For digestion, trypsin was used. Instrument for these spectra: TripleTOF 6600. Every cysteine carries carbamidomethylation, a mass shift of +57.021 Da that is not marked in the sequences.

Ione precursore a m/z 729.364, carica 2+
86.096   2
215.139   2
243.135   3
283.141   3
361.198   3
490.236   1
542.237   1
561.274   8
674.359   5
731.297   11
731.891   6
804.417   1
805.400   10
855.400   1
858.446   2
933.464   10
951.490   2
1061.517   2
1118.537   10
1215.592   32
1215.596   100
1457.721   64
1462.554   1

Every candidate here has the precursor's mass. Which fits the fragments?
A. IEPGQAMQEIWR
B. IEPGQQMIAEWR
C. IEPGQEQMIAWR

B

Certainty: confident
Annotated peaks: 86.096 immonium L/I; 215.139 a2+; 243.135 b2+; 283.141 internal-PGQ; 361.198 y2+; 490.236 y3+; 542.237 internal-PGQQM; 561.274 y4+; 674.359 y5+; 805.400 y6+; 933.464 y7+; 1061.517 y8+; 1118.537 y9+; 1215.592 y10+; 1457.721 prec+